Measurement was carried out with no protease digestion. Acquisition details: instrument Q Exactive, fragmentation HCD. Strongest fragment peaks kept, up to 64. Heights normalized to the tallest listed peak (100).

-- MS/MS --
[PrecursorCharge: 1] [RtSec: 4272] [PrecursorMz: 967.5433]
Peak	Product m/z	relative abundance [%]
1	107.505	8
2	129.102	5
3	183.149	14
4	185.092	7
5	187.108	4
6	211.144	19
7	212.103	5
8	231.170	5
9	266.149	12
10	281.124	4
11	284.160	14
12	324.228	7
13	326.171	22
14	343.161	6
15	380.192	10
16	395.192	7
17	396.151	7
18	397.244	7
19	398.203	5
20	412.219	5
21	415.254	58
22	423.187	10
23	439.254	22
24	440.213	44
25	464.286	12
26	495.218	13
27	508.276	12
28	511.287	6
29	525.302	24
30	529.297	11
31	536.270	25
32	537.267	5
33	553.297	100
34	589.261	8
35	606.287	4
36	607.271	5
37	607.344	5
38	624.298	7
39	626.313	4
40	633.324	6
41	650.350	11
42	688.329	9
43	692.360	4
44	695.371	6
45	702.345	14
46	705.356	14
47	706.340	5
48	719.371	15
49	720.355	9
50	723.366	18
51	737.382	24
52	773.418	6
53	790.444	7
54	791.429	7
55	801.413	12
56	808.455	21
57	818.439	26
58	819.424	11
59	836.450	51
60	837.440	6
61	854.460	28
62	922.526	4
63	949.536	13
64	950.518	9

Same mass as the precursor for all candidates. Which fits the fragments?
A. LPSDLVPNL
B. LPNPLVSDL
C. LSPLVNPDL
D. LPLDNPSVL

The answer is D. A count of matched b and y ions gives 3 for A, 3 for B, 2 for C and 11 for D.

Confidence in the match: 99%
Fragment annotation: 231.170 y2, 415.254 y4, 529.297 y5, 854.460 y8, 211.144 b2, 324.228 b3, 439.254 b4, 553.297 b5, 650.350 b6, 737.382 b7, 836.450 b8, 397.244 y4-H2O, 511.287 y5-H2O, 626.313 y6-H2O, 837.440 y8-NH3, 536.270 b5-NH3, 633.324 b6-NH3, 719.371 b7-H2O, 720.355 b7-NH3, 818.439 b8-H2O, 819.424 b8-NH3, 183.149 a2, 525.302 a5, 808.455 a8, 949.536 prec-H2O, 950.518 prec-NH3, 185.092 PS internal, 187.108 SV internal, 212.103 NP internal, 266.149 PSV-H2O internal, 284.160 PSV internal, 326.171 PLD internal, 343.161 LDN internal, 398.203 NPSV internal, 440.213 PLDN internal, 537.267 PLDNP internal, 624.298 PLDNPS internal